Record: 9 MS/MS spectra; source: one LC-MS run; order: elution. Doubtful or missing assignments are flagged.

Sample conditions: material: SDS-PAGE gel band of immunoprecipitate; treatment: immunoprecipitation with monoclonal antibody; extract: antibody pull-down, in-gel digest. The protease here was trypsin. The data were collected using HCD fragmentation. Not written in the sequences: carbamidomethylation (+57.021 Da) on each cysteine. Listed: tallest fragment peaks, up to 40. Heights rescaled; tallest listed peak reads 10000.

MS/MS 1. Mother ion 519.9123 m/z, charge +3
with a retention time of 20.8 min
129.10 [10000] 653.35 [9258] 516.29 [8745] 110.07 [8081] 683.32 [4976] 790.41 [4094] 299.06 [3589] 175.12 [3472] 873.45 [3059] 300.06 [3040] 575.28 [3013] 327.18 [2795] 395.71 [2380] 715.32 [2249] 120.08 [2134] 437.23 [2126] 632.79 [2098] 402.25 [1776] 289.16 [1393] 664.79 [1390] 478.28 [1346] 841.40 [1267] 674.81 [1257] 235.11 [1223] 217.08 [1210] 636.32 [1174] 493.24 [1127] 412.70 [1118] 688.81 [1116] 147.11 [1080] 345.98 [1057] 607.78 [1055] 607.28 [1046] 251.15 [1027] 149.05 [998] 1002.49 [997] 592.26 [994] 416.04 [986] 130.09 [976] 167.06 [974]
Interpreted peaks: {"175.12": "y_1", "289.16": "y_2", "402.25": "y_3", "516.29": "y_4", "653.35": "y_5", "327.18": "y_5²⁺", "790.41": "y_6", "395.71": "y_6²⁺", "607.28": "y_9²⁺", "664.79": "y_10²⁺", "715.32": "y_11²⁺", "636.32": "y_5-NH3", "873.45": "y_7-CH4SO", "1002.49": "y_8-CH4SO", "575.28": "y_9-CH4SO²⁺", "632.79": "y_10-CH4SO²⁺", "683.32": "y_11-CH4SO²⁺", "217.08": "TD internal", "110.07": "Imm-H", "120.08": "Imm-F", "607.78": "y_9²⁺ isotope"}
Interpretation: KTDFEM(+15.99)HHNINR
How sure: 0.99
Chemical formula: C65H100N22O21S
Error: -0.2 ppm
Taxon: Homo sapiens
Order not shown by the fragments: F4-M6

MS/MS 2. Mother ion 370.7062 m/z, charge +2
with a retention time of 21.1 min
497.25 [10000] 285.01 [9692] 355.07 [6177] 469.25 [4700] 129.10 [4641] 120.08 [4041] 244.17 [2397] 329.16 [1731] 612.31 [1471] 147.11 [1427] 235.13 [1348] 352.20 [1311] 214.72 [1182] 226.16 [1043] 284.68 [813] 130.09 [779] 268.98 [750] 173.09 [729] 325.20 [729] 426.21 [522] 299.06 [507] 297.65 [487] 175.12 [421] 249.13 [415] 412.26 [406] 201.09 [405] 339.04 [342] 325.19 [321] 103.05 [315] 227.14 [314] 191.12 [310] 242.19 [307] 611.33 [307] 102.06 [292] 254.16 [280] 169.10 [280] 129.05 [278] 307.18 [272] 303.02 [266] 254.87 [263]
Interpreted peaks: {"147.11": "y_1", "244.17": "y_2", "412.26": "y_4", "284.68": "y_5²⁺", "329.16": "b_3", "426.21": "b_4", "497.25": "b_5", "249.13": "b_5²⁺", "297.65": "b_6²⁺", "129.10": "y_1-H2O", "130.09": "y_1-NH3", "226.16": "y_2-H2O", "227.14": "y_2-NH3", "469.25": "a_5", "325.20": "RPA internal"}
Interpretation: GDRPAPK
How sure: 0.60
Could also be: GDPRAPK 0.15; none of these 0.25
Two adjacent residues could be the other way round.

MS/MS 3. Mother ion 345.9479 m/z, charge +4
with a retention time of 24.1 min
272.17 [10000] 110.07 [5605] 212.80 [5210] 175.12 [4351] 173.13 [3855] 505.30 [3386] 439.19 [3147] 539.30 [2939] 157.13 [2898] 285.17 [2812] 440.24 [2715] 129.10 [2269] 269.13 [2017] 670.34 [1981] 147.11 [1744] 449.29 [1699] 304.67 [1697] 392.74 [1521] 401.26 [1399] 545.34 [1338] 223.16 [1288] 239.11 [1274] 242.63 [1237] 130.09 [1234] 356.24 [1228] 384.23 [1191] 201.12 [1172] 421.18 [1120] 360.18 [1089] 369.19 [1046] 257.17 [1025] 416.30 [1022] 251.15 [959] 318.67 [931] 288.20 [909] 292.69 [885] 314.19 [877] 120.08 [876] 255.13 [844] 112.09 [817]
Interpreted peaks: {"147.11": "y_1", "416.30": "y_3", "545.34": "y_4", "269.13": "b_4²⁺", "318.67": "b_5²⁺", "369.19": "b_6²⁺", "129.10": "y_1-H2O", "130.09": "y_1-NH3", "314.19": "y_5-NH3²⁺", "360.18": "b_6-H2O²⁺", "110.07": "Imm-H", "112.09": "Imm-R-NH3"}
Interpretation: HRNEVTVELRK
How sure: 0.99
Chemical formula: C58H101N21O18
Error: -0.6 ppm
Order not shown by the fragments: H1-E4, L9-R10

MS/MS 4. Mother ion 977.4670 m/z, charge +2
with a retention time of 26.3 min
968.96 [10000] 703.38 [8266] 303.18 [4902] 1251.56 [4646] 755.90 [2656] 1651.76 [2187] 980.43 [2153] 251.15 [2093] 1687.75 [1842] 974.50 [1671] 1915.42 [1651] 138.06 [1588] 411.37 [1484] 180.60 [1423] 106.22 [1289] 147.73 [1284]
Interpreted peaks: {"303.18": "y_2", "703.38": "y_6", "974.50": "y_8", "251.15": "b_2", "980.43": "b_8", "1251.56": "b_10", "1651.76": "b_14", "968.96": "prec-NH3²⁺"}
Interpretation: IHIEENEDRDTGLEQR
How sure: 0.90
Chemical formula: C79H128N26O32
Error: +0.3 ppm
Order not shown by the fragments: I1-H2, I3-D8, R9-D10, T11-E14, Q15-R16

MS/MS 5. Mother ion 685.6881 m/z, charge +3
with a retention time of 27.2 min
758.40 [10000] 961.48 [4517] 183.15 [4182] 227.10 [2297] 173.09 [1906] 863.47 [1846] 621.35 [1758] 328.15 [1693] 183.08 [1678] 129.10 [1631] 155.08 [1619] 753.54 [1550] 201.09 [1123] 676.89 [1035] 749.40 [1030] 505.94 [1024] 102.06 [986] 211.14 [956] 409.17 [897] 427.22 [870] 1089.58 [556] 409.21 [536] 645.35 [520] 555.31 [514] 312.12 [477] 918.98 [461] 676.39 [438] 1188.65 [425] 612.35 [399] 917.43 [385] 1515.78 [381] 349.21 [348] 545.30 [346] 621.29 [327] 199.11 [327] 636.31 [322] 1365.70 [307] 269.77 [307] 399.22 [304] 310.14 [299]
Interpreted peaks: {"349.21": "y_3", "961.48": "y_8", "1089.58": "y_9", "545.30": "y_9²⁺", "1188.65": "y_10", "645.35": "y_11²⁺", "1515.78": "y_13", "758.40": "y_13²⁺", "863.47": "y_15²⁺", "201.09": "b_2", "129.10": "y_1-H2O", "749.40": "y_13-H2O²⁺", "918.98": "y_16-H2O²⁺", "183.08": "b_2-H2O", "312.12": "b_3-H2O", "409.17": "b_4-H2O", "102.06": "a_1", "173.09": "a_2", "183.15": "PI-CO internal", "199.11": "EP-CO internal", "211.14": "PI internal", "227.10": "EP internal", "310.14": "PET-H2O internal", "328.15": "PET internal", "427.22": "PETV internal", "555.31": "PETVK internal"}
Interpretation: EAEPIPETVKPEEKETTK
How sure: 0.90
Chemical formula: C89H147N21O34
Error: +0.3 ppm
Taxon: Homo sapiens
Order not shown by the fragments: E1-A2, P4-I5, P6-E7, P11-E15, T16-K18

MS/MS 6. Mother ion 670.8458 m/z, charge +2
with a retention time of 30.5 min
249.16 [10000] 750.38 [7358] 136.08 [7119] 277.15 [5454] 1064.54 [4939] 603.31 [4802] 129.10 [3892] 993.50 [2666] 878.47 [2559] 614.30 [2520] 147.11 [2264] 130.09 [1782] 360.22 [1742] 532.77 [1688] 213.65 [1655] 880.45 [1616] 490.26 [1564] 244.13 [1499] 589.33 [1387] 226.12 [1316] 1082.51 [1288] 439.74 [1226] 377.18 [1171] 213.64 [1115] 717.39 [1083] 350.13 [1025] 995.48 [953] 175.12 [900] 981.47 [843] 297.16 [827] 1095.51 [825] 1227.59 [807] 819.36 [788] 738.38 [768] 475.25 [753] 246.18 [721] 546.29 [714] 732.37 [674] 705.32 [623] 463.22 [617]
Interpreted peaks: {"147.11": "y_1", "246.18": "y_2", "360.22": "y_3", "475.25": "y_4", "546.29": "y_5", "603.31": "y_6", "750.38": "y_7", "878.47": "y_8", "439.74": "y_8²⁺", "993.50": "y_9", "1064.54": "y_10", "532.77": "y_10²⁺", "1227.59": "y_11", "614.30": "y_11²⁺", "277.15": "b_2", "463.22": "b_4", "738.38": "b_6", "981.47": "b_9", "1095.51": "b_10", "129.10": "y_1-H2O", "130.09": "y_1-NH3", "732.37": "y_7-H2O", "249.16": "a_2", "244.13": "DK internal", "350.13": "YAD internal", "136.08": "Imm-Y"}
Interpretation: LYADKFGADNVK
How sure: 0.99
Chemical formula: C61H93N15O19
Error: -0.1 ppm
Taxon: Homo sapiens
Order not shown by the fragments: none
Probable co-eluting peptide: ASTSDYQVISDR, charge 2, m/z 671.32; its peaks: y_1 175.12, y_3 377.18, y_4 490.26, y_5 589.33, y_6 717.39, y_7 880.45, y_8 995.48, y_9 1082.51

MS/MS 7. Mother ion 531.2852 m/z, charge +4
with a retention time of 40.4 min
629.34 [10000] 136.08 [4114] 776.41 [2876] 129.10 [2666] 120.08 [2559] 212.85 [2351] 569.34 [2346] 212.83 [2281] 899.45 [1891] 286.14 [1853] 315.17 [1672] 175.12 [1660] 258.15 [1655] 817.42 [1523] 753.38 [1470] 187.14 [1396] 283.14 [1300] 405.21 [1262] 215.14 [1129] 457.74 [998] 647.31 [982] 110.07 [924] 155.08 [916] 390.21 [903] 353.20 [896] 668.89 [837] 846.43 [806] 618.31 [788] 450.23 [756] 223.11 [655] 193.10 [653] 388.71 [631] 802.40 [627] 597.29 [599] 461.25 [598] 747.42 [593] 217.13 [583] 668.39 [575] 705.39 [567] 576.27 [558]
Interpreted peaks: {"618.31": "y_6", "802.40": "y_8", "899.45": "y_9", "450.23": "y_9²⁺", "569.34": "b_5", "129.10": "y_1-H2O", "258.15": "y_2-H2O", "136.08": "Imm-Y"}
Interpretation: RLLEGLSYYKPPSPSSAEK
How sure: 0.60
Could also be: none of these 0.40

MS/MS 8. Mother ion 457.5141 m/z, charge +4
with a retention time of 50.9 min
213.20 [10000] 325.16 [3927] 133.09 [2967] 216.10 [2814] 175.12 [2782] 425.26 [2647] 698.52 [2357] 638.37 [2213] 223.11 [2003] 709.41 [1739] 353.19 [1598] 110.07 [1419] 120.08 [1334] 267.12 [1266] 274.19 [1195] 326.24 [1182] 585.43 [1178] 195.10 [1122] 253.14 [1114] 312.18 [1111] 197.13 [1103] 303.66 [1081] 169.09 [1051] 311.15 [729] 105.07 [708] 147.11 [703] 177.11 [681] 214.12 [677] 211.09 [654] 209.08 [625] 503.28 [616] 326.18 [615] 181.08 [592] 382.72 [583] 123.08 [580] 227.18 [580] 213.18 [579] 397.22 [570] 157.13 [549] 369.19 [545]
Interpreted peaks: {"175.12": "y_1", "312.18": "y_2", "425.26": "y_3", "638.37": "y_5", "709.41": "y_6", "503.28": "b_9²⁺", "110.07": "Imm-H"}
Interpretation: HNKDIALVNLANVLHR
How sure: 0.90
Chemical formula: C80H135N27O22
Error: -0.1 ppm
Taxon: Homo sapiens
Order not shown by the fragments: H1-N9, N12-V13

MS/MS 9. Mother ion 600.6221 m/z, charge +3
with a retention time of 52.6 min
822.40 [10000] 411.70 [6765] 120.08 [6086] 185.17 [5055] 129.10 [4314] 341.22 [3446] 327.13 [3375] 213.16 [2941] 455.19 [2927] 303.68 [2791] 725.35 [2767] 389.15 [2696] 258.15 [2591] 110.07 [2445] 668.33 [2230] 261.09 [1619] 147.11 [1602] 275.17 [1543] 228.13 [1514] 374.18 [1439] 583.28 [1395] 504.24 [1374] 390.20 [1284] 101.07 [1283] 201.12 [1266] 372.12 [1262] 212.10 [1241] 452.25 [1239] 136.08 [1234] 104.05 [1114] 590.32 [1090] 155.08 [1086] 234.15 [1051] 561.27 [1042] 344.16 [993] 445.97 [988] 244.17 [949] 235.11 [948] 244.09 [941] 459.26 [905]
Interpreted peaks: {"147.11": "y_1", "234.15": "y_2", "452.25": "y_4", "668.33": "y_6", "725.35": "y_7", "822.40": "y_8", "411.70": "y_8²⁺", "213.16": "b_2", "129.10": "y_1-H2O", "185.17": "a_2", "155.08": "PG internal", "235.11": "FS internal", "104.05": "Imm-M", "120.08": "Imm-F"}
Interpretation: LVDFEAMTAPGSEAFSK
How sure: 0.90
Chemical formula: C80H122N18O27S
Error: -0.2 ppm
Taxon: Homo sapiens
Order not shown by the fragments: L1-V2, D3-A9, S12-E13, A14-F15